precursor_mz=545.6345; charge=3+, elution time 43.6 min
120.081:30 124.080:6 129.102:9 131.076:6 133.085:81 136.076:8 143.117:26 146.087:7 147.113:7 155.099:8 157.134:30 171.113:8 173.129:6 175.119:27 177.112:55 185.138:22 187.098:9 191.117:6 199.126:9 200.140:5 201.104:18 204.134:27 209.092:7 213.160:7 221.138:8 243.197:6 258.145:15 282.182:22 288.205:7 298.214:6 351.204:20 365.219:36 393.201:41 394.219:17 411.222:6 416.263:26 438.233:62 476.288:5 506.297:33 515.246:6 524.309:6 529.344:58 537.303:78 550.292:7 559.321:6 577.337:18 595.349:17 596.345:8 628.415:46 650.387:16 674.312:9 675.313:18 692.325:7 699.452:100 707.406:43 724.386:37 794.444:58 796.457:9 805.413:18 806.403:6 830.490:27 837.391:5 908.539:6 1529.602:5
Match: LSVYDNLMAVLQIR, high, 99%
Modifications: none
Chemical formula: C73H123N19O21S
Monoisotopic mass: 1633.8862 Da
Precursor mass error: -2.7 ppm
Share of listed intensity explained: 27%
Bond coverage: 8 of 13
Source protein: Lipopolysaccharide export system ATP-binding protein LptB (lptB, P0A9V3)
Neutral mass: 1633.882 Da
Order taken from the database: L1-N6
Marked peaks: 136.076 [imm. Y]; 173.129 [a2]; 175.119 [y1]; 282.182 [b3-H2O]; 288.205 [y2]; 416.263 [y3]; 529.344 [y4]; 628.415 [y5]; 674.312 [b6-H2O]; 692.325 [b6]; 699.452 [y6]; 805.413 [b7]; 830.490 [y7]

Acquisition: The sample under study is from Escherichia coli. Experimental condition: material: cells; extract: insoluble protein aggregates (detergent-washed pellet). The digest was prepared with trypsin. Instrument of acquisition: Q Exactive HF.